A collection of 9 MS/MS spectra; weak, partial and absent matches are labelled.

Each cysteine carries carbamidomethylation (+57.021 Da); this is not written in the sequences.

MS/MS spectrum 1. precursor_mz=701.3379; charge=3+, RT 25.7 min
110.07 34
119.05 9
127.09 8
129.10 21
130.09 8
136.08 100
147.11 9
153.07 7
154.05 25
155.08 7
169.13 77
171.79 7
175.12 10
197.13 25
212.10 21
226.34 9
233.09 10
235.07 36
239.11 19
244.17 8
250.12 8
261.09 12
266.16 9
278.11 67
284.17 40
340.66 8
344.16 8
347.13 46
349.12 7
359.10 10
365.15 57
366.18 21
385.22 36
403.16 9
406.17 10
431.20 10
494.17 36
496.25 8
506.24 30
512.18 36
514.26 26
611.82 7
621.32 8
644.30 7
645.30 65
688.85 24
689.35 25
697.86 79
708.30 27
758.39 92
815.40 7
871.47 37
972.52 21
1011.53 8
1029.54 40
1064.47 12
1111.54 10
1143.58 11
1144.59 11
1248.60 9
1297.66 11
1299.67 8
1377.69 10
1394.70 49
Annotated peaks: 147.11 [y1 +K], 284.17 [y2 +H], 385.22 [y3 +T], 514.26 [y4 +E], 645.30 [y5 +M], 758.39 [y6 +L], 871.47 [y7 +I], 972.52 [y8 +T], 1029.54 [y9 +G], 1143.58 [y10 +N], 1297.66 [y12 +GP], 1394.70 [y13 +P], 697.86 [y13++], 278.11 [b2 +YN], 365.15 [b3 +S], 512.18 [b4 +M[+15.9949]], 708.30 [b6 +PV], 129.10 [y1-H2O], 130.09 [y1-NH3], 266.16 [y2-H2O], 496.25 [y4-H2O], 1011.53 [y9-H2O], 611.82 [y11-H2O++], 1377.69 [y13-NH3], 688.85 [y13-H2O++], 689.35 [y13-NH3++], 261.09 [b2-NH3], 347.13 [b3-H2O], 494.17 [b4-H2O], 644.30 [b6-CH4SO], 250.12 [a2], 127.09 [int PG-CO], 155.08 [int PG], 169.13 [int PV-CO], 197.13 [int PV], 212.10 [int PN], 235.07 [int SM[+15.9949]], 239.11 [int TH], 344.16 [int M[+15.9949]PV], 349.12 [int NSM[+15.9949]], 366.18 [int PGPN], 431.20 [int SM[+15.9949]PV], 110.07 [Imm-H], 136.08 [Imm-Y], 1144.59 [y10 isotope]
ID: YNSM[+15.9949]PVPGPNGTILMETHK, near certain, 99%
Calculated monoisotopic mass: 2100.9972 Da
Cleavages seen: 15 of 18
Protein match: High affinity copper uptake protein 1 (Slc31a1, Q8K211)
Residues: 109-127

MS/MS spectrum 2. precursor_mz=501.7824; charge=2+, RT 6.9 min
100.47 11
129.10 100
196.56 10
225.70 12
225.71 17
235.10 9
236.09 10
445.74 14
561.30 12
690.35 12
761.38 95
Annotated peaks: 690.35 [y5], 761.38 [y6 +A]
ID: KLAKEEER, very likely, 90%
Calculated monoisotopic mass: 1001.5506 Da
Cleavages seen: 2 of 7
Protein match: Lysine-specific demethylase 5A (Kdm5a, Q3UXZ9)
Residues: 1554-1561

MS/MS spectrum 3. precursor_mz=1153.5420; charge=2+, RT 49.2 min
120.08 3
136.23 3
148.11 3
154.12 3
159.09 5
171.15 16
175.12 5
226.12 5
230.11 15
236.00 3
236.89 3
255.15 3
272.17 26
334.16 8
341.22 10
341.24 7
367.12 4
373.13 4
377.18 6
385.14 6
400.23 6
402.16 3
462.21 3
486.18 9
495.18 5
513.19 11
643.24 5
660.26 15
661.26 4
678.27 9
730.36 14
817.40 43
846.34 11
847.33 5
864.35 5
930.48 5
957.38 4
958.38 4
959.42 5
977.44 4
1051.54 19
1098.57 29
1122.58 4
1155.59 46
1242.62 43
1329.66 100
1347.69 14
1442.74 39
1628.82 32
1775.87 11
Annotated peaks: 175.12 [y1 +R], 272.17 [y2 +P], 400.23 [y3 +Q], 730.36 [y6 +GSW], 817.40 [y7 +S], 930.48 [y8 +L], 1098.57 [y10 +PA], 1155.59 [y11 +G], 1242.62 [y12 +S], 1329.66 [y13 +S], 1442.74 [y14 +L], 1628.82 [y15 +W], 1775.87 [y16 +F], 678.27 [b6], 864.35 [b7 +W], 977.44 [b8 +L], 255.15 [y2-NH3], 385.14 [b4-H2O], 513.19 [b5-H2O], 660.26 [b6-H2O], 846.34 [b7-H2O], 847.33 [b7-NH3], 959.42 [b8-H2O], 226.12 [int QP], 230.11 [int TQ], 334.16 [int FW], 377.18 [int TQF], 402.16 [int GDTQ], 462.21 [int QFW], 120.08 [Imm-F], 159.09 [Imm-W]
ID: EGDTQFWLSSGPALSGSWQPR, near certain, 99%
Calculated monoisotopic mass: 2305.0764 Da
Cleavages seen: 13 of 20
Protein match: CD109 antigen (Cd109, Q8R422)
Residues: 1120-1140

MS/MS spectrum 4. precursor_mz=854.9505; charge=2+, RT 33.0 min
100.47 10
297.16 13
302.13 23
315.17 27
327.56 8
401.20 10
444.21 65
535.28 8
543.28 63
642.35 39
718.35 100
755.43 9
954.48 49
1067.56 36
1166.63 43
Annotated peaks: 954.48 [y9], 1067.56 [y10 +L], 1166.63 [y11 +V], 543.28 [b5], 642.35 [b6 +V], 755.43 [b7 +L]
ID: ISREGVLYAGSGTKDR, toss-up, 60% or other, toss-up, 40%

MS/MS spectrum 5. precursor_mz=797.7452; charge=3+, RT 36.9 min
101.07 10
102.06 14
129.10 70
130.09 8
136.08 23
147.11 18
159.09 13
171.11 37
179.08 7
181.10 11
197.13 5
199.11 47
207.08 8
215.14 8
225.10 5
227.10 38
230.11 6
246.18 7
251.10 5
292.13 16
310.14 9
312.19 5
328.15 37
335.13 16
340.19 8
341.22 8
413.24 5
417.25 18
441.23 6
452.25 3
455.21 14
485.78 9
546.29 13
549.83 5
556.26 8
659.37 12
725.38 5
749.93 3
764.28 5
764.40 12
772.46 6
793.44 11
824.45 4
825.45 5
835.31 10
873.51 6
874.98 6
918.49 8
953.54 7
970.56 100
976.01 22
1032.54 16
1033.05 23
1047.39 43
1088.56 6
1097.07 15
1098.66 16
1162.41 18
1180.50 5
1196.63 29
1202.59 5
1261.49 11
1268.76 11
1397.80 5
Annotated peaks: 147.11 [y1 +K], 246.18 [y2 +V], 417.25 [y4 +GN], 546.29 [y5 +E], 659.37 [y6 +L], 772.46 [y7 +L], 873.51 [y8 +T], 970.56 [y9 +P], 485.78 [y9++], 1098.66 [y10 +K], 549.83 [y10++], 1268.76 [y12 +GL], 1397.80 [y13 +E], 749.93 [y14++ +T], 793.44 [y15++ +S], 874.98 [y16++ +Y], 918.49 [y17++ +S], 976.01 [y18++ +D], 1032.54 [y19++ +I], 1097.07 [y20++ +E], 199.11 [b2 +TP], 328.15 [b3 +E], 441.23 [b4 +I], 556.26 [b5 +D], 1180.50 [b11], 129.10 [y1-H2O], 130.09 [y1-NH3], 953.54 [y9-NH3], 1088.56 [y20-NH3++], 181.10 [b2-H2O], 310.14 [b3-H2O], 171.11 [a2], 413.24 [a4], 197.13 [int TL-H2O], 215.14 [int TL], 227.10 [int PE], 251.10 [int SY], 312.19 [int PTL], 340.19 [int PEI], 455.21 [int PEID], 102.06 [Imm-E], 136.08 [Imm-Y], 1033.05 [y19++ isotope]
ID: TPEIDSYSTEGLKPTLLEGNVK, near certain, 99%
Calculated monoisotopic mass: 2390.2217 Da
Cleavages seen: 19 of 21
Protein match: ATP-dependent translocase ABCB1 (Abcb1b, P06795)
Residues: 1013-1034

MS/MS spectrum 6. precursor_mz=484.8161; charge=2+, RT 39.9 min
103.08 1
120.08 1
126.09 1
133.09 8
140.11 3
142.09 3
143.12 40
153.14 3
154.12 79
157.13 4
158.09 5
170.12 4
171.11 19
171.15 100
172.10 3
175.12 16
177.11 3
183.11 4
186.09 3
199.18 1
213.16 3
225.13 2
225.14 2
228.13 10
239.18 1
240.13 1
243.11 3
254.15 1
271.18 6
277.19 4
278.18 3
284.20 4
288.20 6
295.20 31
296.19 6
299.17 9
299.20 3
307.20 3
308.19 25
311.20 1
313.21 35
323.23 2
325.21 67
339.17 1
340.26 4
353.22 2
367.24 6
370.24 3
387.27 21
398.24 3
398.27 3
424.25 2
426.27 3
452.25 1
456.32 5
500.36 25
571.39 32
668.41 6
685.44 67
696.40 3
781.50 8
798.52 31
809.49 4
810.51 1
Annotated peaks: 175.12 [y1 +R], 288.20 [y2 +I], 387.27 [y3 +V], 500.36 [y4 +I], 571.39 [y5 +A], 685.44 [y6 +N], 798.52 [y7 +L], 171.11 [b2 +GL], 284.20 [b3 +L], 398.24 [b4 +N], 158.09 [y1-NH3], 271.18 [y2-NH3], 370.24 [y3-NH3], 668.41 [y6-NH3], 781.50 [y7-NH3], 452.25 [b5-NH3], 143.12 [a2], 299.17 [int LNA]
ID: GLLNAIVIR, near certain, 99%
Calculated monoisotopic mass: 967.6179 Da
Cleavages seen: 7 of 8
Protein match: Ornithine aminotransferase, mitochondrial (Oat, P29758)
Residues: 375-383

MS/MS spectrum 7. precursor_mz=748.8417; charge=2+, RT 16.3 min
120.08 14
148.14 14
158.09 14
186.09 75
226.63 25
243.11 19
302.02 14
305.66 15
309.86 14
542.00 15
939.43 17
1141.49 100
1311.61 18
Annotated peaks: 939.43 [y8], 1141.49 [y10 +SD], 1311.61 [y12 +GI], 186.09 [b2 +NA], 243.11 [b3 +G], 158.09 [a2]
ID: NAGISDCTATAYPR, very likely, 90%
Calculated monoisotopic mass: 1495.6725 Da
Cleavages seen: 4 of 13
Protein match: Cell migration-inducing and hyaluronan-binding protein (Cemip, Q8BI06)
Residues: 1171-1184

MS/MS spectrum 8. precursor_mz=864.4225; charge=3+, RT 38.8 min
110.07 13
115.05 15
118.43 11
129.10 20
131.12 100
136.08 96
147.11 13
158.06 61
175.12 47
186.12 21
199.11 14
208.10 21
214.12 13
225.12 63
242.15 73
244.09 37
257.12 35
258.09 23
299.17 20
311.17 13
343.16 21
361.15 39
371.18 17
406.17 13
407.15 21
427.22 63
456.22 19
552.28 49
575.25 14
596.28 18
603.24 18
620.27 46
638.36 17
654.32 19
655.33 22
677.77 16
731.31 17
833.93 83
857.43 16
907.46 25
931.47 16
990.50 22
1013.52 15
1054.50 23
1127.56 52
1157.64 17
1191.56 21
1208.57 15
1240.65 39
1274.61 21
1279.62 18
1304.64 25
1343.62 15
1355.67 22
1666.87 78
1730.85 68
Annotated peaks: 175.12 [y1 +R], 552.28 [y4 +TFE], 907.46 [y7 +NQI], 1054.50 [y8 +M[+15.9949]], 1191.56 [y9 +H], 596.28 [y9++], 1304.64 [y10 +I], 1730.85 [y14], 242.15 [b2 +IQ], 299.17 [b3 +G], 990.50 [y8-CH4SO], 1127.56 [y9-CH4SO], 1240.65 [y10-CH4SO], 1355.67 [y11-CH4SO], 225.12 [b2-NH3], 311.17 [int NVP], 343.16 [int ENV], 406.17 [int QGGY], 407.15 [int YEN], 427.22 [int PTID], 110.07 [Imm-H], 136.08 [Imm-Y]
ID: IQGGYENVPTIDIHM[+15.9949]NQITFER, very likely, 90%
Calculated monoisotopic mass: 2590.2486 Da
Cleavages seen: 9 of 21

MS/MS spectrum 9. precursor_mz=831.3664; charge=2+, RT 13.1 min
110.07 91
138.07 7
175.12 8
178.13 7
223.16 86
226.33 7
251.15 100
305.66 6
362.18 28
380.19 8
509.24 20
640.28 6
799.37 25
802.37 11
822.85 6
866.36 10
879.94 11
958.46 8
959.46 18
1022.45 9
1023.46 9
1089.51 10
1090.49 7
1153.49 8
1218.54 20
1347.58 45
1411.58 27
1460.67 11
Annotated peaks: 175.12 [y1 +R], 866.36 [y7], 1022.45 [y9 +GV], 1153.49 [y10 +M], 1411.58 [y12 +EE], 251.15 [b2 +HL], 380.19 [b3 +E], 509.24 [b4 +E], 640.28 [b5 +M], 802.37 [y7-CH4SO], 958.46 [y9-CH4SO], 1089.51 [y10-CH4SO], 1218.54 [y11-CH4SO], 1347.58 [y12-CH4SO], 1460.67 [y13-CH4SO], 362.18 [b3-H2O], 223.16 [a2], 799.37 [p-CH4SO++], 822.85 [p-NH3++], 110.07 [Imm-H], 1023.46 [y9 isotope]
ID: HLEEMGVSEEM[+15.9949]QAR, very likely, 90%
Calculated monoisotopic mass: 1660.7185 Da
Cleavages seen: 6 of 13
Protein match: Prostacyclin synthase (Ptgis, O35074)
Residues: 263-276

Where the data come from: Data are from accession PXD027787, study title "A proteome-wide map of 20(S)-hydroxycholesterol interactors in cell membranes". The sample was sourced from Mus musculus. Recorded for this sample: strain: NIH3T3; material: cell lysate; extract: biotinylated 20(S)-hydroxycholesterol probe pulldown. The peptides result from digestion with trypsin. These are HCD spectra.